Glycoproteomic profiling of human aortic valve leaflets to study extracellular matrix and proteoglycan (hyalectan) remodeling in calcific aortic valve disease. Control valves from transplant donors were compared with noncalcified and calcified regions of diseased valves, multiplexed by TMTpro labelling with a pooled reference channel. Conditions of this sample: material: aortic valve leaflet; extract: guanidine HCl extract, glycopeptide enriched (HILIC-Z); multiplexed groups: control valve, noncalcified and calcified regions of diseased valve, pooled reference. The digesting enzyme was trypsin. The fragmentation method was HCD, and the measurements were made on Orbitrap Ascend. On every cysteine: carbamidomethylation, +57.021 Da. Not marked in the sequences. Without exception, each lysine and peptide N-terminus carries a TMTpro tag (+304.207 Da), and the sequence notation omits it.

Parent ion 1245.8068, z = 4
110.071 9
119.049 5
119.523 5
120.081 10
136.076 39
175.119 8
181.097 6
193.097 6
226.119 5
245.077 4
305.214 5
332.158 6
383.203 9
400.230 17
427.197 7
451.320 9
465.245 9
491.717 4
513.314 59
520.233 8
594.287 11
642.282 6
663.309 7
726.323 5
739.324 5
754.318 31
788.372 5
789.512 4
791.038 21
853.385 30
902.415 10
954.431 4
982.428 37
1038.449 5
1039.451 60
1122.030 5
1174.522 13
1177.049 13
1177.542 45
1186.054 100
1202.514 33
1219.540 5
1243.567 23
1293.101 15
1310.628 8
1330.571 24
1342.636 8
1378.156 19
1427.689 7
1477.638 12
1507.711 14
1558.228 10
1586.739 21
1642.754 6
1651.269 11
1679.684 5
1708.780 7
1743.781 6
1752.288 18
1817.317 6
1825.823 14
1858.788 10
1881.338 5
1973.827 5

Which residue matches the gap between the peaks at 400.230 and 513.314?
The spacing of 113.084 matches leucine or isoleucine (L/I), whose residue mass is 113.084.

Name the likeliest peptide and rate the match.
{"CECVEGYQFSDEGTCVAVVDQRPINYCETGLHNCDIPQR": "99%"}

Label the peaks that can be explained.
110.071 immonium H; 120.081 immonium F; 136.076 immonium Y; 175.119 y1; 226.119 int PQ; 245.077 int DE; 305.214 intact tag; 383.203 y3-NH3; 400.230 y3; 465.245 b1; 513.314 y4; 594.287 b2; 726.323 a3; 754.318 b3; 788.372 y6; 791.038 y19^3+; 853.385 b4; 902.415 y7; 954.431 a5; 982.428 b5; 1039.451 b6; 1122.030 y18^2+; 1174.522 a7; 1177.049 y19-H2O^2+; 1177.542 y19-NH3^2+; 1186.054 y19^2+; 1202.514 b7; 1243.567 y20^2+; 1293.101 y21^2+; 1310.628 y11; 1330.571 b8; 1342.636 y22^2+; 1378.156 y23^2+; 1427.689 y24^2+; 1477.638 b9; 1507.711 y25^2+; 1558.228 y26^2+; 1586.739 y27^2+; 1642.754 y28-NH3^2+; 1651.269 y28^2+; 1708.780 y29^2+; 1743.781 y30-NH3^2+; 1752.288 y30^2+; 1817.317 y31-NH3^2+; 1825.823 y31^2+; 1858.788 y15-H2O; 1881.338 y32-NH3^2+

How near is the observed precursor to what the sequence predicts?
The calculated m/z equals 1245.8073; accordingly, the error equals -0.4 ppm.

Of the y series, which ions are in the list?
y1, y3, y4, y6, y7, y11, y18, y19, y20, y21, y22, y23, y24, y25, y26, y27, y28, y29, y30 and y31.